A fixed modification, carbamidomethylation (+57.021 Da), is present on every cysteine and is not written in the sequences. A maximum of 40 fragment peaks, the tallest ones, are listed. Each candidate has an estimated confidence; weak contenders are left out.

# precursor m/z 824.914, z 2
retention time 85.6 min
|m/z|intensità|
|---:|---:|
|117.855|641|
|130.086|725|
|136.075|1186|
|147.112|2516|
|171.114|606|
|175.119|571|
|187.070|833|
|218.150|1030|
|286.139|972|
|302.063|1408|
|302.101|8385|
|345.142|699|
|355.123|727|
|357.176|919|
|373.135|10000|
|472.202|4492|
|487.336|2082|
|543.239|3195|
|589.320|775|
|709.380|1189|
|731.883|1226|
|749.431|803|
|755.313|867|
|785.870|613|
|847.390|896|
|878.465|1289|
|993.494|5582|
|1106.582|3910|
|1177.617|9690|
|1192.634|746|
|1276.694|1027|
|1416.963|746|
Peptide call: ADDAVAIDEFDRLAK
Match probability: 99%
Runners-up: -
Modified residues: none
Intensity explained: 87%
Bonds covered: 11 of 14
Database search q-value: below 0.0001
Neutral mass: 1647.813 Da
Order not shown by the fragments: A1-D2, F10-D11, R12-L13
Peak identities: 130.086 y1-NH3 | 147.112 y1 | 171.114 internal-AV | 187.070 b2 | 218.150 y2 | 286.139 internal-DAV | 302.101 b3 | 345.142 a4 | 355.123 b4-H2O | 357.176 internal-DAVA | 373.135 b4 | 472.202 b5 | 487.336 y4 | 543.239 b6 | 589.320 y10^2 | 731.883 y13^2 | 749.431 y6 | 878.465 y7 | 993.494 y8 | 1106.582 y9 | 1177.617 y10 | 1276.694 y11

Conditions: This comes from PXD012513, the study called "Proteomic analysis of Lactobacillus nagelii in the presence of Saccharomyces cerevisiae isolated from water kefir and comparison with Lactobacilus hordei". Sample details: organism: Liquorilactobacillus hordei; strain: TMW 1.1822; material: whole culture cells; treatment: none (single culture); time: 10 hour; medium: water kefir medium. Proteolysis: trypsin. The measurements used Q Exactive HF as the mass spectrometer and HCD for fragmentation.